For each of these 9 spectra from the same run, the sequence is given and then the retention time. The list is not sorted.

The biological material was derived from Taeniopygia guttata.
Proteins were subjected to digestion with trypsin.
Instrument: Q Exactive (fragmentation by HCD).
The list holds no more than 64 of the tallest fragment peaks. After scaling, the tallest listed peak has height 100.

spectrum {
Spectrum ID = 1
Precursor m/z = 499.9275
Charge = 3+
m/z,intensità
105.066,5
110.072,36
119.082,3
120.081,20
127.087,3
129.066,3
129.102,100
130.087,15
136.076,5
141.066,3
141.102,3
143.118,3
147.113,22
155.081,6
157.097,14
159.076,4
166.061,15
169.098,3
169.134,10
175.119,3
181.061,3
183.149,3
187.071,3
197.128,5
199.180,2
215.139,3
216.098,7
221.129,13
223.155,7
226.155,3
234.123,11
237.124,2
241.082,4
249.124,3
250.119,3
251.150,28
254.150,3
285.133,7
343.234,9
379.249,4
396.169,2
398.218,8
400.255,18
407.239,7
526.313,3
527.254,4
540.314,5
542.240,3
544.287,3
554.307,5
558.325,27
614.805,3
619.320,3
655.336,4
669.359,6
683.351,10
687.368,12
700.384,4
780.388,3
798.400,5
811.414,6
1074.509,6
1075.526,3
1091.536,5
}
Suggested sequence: GVIHFEQQ[+0.9840]GTGPVK
Confidence: almost certain, 99%
Ions assigned: y1 147.113, y3 343.234, y4 400.255, y6 558.325, y7 687.368, y10 1091.536, y11(2+) 614.805, b2 157.097, b4 407.239, b5 554.307, b6 683.351, b7 811.414, y1-17 130.087, y6-18 540.314, y7-18 669.359, y8-17 798.400, y10-17 1074.509, a2 129.102, a5 526.313, internal GP-28 127.087, internal GT-18 141.066, internal GP 155.081, internal GT 159.076, internal PV-28 169.134, internal Q[+0.9840]G 187.071, internal PV 197.128, internal GTG 216.098, internal IH-28 223.155, internal IH 251.150, internal GPV 254.150, internal HF 285.133, internal IHF 398.218, internal HFEQ 542.240, H immonium 110.072, F immonium 120.081
RT: 58.7 min

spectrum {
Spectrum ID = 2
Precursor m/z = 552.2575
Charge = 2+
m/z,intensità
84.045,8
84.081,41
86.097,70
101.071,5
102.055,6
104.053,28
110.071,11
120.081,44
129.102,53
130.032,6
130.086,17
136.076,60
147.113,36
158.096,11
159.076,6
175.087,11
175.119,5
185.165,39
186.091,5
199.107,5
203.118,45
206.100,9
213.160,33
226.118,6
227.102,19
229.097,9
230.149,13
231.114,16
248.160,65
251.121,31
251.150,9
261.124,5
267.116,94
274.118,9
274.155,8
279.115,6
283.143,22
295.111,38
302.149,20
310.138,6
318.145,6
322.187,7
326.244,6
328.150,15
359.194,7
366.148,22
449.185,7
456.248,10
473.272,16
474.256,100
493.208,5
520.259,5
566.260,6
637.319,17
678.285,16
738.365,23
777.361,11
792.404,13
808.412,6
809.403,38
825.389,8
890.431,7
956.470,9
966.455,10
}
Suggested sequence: M[+15.9949]FATYPQ[+0.9840]TK
Confidence: almost certain, 98%
Ions assigned: y1 147.113, y2 248.160, y4 474.256, y5 637.319, y6 738.365, y7 809.403, y8 956.470, b2 295.111, b3 366.148, y1-18 129.102, y1-17 130.086, y2-18 230.149, y3-18 359.194, y4-18 456.248, b2-64 231.114, b3-64 302.149, b4-18 449.185, b5-64 566.260, a2 267.116, prec-64(2+) 520.259, internal PQ[+0.9840]-28 199.107, internal PQ[+0.9840] 227.102, internal YP 261.124, internal PQ[+0.9840]T-18 310.138, internal PQ[+0.9840]T 328.150, K-17 immonium 84.081, M immonium 104.053, F immonium 120.081, Y immonium 136.076
RT: 50.1 min

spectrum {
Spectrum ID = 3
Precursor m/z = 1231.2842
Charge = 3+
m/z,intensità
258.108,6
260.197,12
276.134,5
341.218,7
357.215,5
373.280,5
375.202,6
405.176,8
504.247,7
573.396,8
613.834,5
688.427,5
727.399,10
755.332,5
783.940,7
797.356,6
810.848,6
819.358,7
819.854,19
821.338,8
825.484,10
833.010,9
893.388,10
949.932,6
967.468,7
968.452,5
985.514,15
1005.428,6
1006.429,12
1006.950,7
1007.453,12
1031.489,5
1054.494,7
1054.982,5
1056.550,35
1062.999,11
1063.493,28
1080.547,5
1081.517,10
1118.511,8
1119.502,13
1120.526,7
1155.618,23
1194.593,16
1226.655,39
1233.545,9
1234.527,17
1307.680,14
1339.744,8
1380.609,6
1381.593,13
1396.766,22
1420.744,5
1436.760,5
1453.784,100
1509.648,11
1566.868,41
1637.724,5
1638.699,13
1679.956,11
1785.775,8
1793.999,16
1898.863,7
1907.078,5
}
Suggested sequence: KLDM[+15.9949]N[+0.9840]SDGQLDFQEFLNLIGGIAVAC[+57.0215]HDSLILK
Confidence: highly likely, 85%
Alternative assignments: KLDM[+15.9949]NSDGQ[+0.9840]LDFQEFLNLIGGIAVAC[+57.0215]HDSLILK (less likely, 5%)
Ions assigned (top candidate): y2 260.197, y3 373.280, y5 573.396, y6 688.427, y7 825.484, y8 985.514, y9 1056.550, y10 1155.618, y11 1226.655, y11(2+) 613.834, y12 1339.744, y13 1396.766, y14 1453.784, y14(2+) 727.399, y15 1566.868, y15(2+) 783.940, y16 1679.956, y17 1793.999, y18 1907.078, b3 357.215, b4 504.247, b7 821.338, b9 1006.429, b10 1119.502, b11 1234.527, b12 1381.593, b13 1509.648, b13(2+) 755.332, b14 1638.699, b14(2+) 819.854, b15 1785.775, b15(2+) 893.388, b16 1898.863, b16(2+) 949.932, b17(2+) 1006.950, b18(2+) 1063.493, y14-17 1436.760, b14-18(2+) 810.848, b18-18(2+) 1054.494, b18-17(2+) 1054.982, internal QE 258.108, internal FQ 276.134, internal LNL 341.218, internal FLN 375.202, internal FQE 405.176, b17(2+) M+1 1007.453
RT: 216.9 min

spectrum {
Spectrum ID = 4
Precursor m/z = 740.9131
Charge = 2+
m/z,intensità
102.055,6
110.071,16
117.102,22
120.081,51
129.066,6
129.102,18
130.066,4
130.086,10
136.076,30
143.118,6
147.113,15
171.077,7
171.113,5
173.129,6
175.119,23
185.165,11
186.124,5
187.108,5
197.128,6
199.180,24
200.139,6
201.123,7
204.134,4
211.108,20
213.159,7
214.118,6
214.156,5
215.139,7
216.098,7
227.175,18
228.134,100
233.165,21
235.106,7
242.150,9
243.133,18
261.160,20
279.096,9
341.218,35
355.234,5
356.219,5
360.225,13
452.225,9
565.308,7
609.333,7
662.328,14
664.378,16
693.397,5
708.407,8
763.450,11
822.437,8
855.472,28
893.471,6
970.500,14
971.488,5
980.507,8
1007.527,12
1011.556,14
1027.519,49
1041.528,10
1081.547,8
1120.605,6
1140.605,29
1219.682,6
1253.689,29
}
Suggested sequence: VQLLGN[+0.9840]FVYTVAR
Confidence: almost certain, 99%
Ions assigned: y1 175.119, y5 609.333, y6 708.407, y7 855.472, y8 970.500, y9 1027.519, y10 1140.605, y11 1253.689, b2 228.134, b3 341.218, b2-17 211.108, a2 200.139, internal LG-28 143.118, internal LG 171.113, internal TV-28 173.129, internal LL-28 199.180, internal TV 201.123, internal QL-28 214.156, internal LL 227.175, internal QL 242.150, internal QLL 355.234, F immonium 120.081, Y immonium 136.076
RT: 171.1 min

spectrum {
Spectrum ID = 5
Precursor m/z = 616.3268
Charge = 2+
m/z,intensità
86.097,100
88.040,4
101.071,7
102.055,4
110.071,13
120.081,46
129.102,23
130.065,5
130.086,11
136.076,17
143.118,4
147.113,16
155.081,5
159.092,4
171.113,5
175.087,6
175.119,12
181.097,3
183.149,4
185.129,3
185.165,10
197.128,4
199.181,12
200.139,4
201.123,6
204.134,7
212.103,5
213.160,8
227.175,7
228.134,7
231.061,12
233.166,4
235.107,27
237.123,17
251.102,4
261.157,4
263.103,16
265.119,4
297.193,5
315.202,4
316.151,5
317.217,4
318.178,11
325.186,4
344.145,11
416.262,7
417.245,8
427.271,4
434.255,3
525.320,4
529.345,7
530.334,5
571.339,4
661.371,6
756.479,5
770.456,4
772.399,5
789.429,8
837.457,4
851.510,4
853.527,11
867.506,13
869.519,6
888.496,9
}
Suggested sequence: N[+0.9840]DIVQMLVGNK
Confidence: highly likely, 90%
Ions assigned: y1 147.113, y2 261.157, y3 318.178, y4 417.245, y5 530.334, y6 661.371, y7 789.429, y8 888.496, b2 231.061, b3 344.145, y1-18 129.102, y1-17 130.086, y7-17 772.399, a1 88.040, a3 316.151, L/I immonium 86.097, Q immonium 101.071
RT: 173.3 min

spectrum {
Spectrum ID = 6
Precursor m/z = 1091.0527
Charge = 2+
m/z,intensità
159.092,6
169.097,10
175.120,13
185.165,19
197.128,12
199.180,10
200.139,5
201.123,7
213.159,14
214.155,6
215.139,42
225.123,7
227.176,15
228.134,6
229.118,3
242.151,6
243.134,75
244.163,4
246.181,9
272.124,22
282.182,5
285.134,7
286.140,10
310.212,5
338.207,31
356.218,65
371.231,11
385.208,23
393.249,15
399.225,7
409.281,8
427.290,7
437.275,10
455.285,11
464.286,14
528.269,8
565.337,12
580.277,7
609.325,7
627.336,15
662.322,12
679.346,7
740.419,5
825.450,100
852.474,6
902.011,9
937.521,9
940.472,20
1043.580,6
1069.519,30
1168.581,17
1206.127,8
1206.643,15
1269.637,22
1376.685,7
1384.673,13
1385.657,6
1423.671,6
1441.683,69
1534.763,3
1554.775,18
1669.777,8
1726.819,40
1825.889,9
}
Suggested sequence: Q[+0.9840]ILVGDIGDTVEDPYTAFVK
Confidence: almost certain, 99%
Ions assigned: y2 246.181, y3 393.249, y4 464.286, y5 565.337, y7 825.450, y8 940.472, y9 1069.519, y10 1168.581, y11 1269.637, y12 1384.673, y13 1441.683, y14 1554.775, y16 1726.819, y17 1825.889, b2 243.134, b3 356.218, b4 455.285, b6 627.336, b7 740.419, y13-18 1423.671, b2-18 225.123, b3-18 338.207, b4-18 437.275, b6-18 609.325, a2 215.139, a4 427.290, internal LV-28 185.165, internal IL-28 199.180, internal TV 201.123, internal LV 213.159, internal IL 227.176, internal DI 229.118, internal VGD 272.124, internal GDI 286.140, internal LVGD 385.208, internal PYTAF 580.277, internal PYTAFV 679.346
RT: 185.4 min

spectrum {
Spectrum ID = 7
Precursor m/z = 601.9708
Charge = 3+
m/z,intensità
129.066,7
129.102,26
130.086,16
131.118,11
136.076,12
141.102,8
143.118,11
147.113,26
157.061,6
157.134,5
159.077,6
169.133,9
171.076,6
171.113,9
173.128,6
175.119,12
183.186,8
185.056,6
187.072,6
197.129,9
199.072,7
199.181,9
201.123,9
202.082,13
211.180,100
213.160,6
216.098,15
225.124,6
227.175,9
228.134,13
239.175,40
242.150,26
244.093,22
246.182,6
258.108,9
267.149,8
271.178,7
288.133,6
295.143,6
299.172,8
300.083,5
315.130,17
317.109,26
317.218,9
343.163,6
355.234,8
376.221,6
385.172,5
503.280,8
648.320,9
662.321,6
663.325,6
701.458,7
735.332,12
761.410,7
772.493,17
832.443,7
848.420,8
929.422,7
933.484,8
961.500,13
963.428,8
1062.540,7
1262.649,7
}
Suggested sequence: NEAVQSLQ[+0.9840]TAIEDEKK
Confidence: highly likely, 95%
Ions assigned: y1 147.113, y5 648.320, y6 761.410, y7 832.443, y8 933.484, y9 1062.540, y11 1262.649, b2 244.093, b3 315.130, y1-18 129.102, y1-17 130.086, a2 216.098
RT: 116.5 min

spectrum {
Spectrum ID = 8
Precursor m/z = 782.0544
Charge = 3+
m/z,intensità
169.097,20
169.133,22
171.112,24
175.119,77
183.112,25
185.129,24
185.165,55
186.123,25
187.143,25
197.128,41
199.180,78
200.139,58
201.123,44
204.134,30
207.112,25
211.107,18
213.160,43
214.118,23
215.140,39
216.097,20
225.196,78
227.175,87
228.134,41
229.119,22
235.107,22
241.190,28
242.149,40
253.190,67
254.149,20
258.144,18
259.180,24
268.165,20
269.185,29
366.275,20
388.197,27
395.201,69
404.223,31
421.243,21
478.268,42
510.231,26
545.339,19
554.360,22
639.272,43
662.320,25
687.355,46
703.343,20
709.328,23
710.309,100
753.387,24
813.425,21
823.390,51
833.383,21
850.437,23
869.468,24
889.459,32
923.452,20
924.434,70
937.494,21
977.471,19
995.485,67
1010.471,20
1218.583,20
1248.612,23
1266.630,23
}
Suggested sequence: FSSETWLQVGTLATLAEN[+0.9840]GYR
Confidence: almost certain, 99%
Ions assigned: y1 175.119, y3 395.201, y4 510.231, y5 639.272, y6 710.309, y7 823.390, y8 924.434, y9 995.485, y12 1266.630, b2 235.107, y9-18 977.471, y12-18 1248.612, b7-18 833.383, b11-18 1218.583, a2 207.112, internal VGT 258.144
RT: 202.8 min

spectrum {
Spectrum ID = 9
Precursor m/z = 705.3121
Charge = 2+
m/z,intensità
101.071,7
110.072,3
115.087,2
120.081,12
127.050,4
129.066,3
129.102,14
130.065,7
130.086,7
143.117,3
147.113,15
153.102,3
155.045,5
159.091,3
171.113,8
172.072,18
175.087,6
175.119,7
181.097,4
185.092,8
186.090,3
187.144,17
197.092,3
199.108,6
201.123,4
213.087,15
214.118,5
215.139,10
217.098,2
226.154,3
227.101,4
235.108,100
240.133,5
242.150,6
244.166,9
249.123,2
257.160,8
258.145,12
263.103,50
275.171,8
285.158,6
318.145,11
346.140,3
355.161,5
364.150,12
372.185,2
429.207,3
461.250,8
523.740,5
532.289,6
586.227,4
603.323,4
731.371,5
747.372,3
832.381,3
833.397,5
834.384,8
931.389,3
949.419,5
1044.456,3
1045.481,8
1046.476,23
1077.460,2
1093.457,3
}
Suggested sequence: DFTPDCQAAWQK
Confidence: almost certain, 99%
Ions assigned: y1 147.113, y2 275.171, y3 461.250, y4 532.289, y5 603.323, y7 834.384, y8 949.419, y9 1046.476, y9(2+) 523.740, b2 263.103, b3 364.150, y1-18 129.102, y1-17 130.086, y2-18 257.160, y2-17 258.145, b3-18 346.140, a2 235.108, internal TP-28 171.113, internal TP-18 181.097, internal PD-28 185.092, internal TP 199.108, internal PD 213.087, internal FT 249.123, internal PDCQAA 586.227, Q immonium 101.071, F immonium 120.081, W immonium 159.091
RT: 75.7 min